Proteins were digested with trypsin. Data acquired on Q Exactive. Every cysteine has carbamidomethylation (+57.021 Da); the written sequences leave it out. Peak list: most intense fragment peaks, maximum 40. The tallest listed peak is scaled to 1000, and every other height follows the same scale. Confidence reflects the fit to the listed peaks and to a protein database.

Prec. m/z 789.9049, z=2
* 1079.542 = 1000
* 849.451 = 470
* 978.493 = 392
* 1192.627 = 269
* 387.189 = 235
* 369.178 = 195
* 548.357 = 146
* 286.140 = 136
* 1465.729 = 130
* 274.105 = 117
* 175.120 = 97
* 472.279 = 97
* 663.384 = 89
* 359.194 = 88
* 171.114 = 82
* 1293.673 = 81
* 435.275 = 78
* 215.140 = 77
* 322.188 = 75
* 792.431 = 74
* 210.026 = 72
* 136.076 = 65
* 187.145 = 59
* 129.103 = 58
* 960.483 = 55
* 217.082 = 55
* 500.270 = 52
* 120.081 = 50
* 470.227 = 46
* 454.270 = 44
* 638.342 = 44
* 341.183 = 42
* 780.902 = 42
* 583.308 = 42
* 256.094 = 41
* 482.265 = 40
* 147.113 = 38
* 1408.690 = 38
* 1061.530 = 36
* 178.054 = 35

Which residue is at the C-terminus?
R, that is, arginine.

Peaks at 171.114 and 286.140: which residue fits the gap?
Spacing 115.026 -> aspartate (D), residue mass 115.027.

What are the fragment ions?
175.120 is y1 +R | 322.188 is y2 +F | 435.275 is y3 +L | 548.357 is y4 +I | 663.384 is y5 +D | 792.431 is y6 +E | 849.451 is y7 +G | 978.493 is y8 +E | 1079.542 is y9 +T | 1192.627 is y10 +L | 1293.673 is y11 +T | 1408.690 is y12 +D | 1465.729 is y13 +G | 171.114 is b2 +IG | 286.140 is b3 +D | 387.189 is b4 +T | 500.270 is b5 +L | 960.483 is y8-H2O | 1061.530 is y9-H2O | 638.342 is y11-H2O++ | 369.178 is b4-H2O | 482.265 is b5-H2O | 583.308 is b6-H2O | 359.194 is a4 | 472.279 is a5 | 780.902 is precursor-H2O++ | 187.145 is int(TL-CO) | 215.140 is int(TL) | 217.082 is int(DT) | 256.094 is int(GDT-H2O) | 274.105 is int(GDT) | 120.081 is Imm-F

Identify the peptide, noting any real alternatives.
IGDTLTEGEDILFR (confidence 0.99)

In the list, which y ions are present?
y1, y2, y3, y4, y5, y6, y7, y8, y9, y10, y11, y12 and y13.

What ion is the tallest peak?
The m/z 1079.542 peak is y9, meaning the last 9 residues (TEGEDILFR), charge 1+.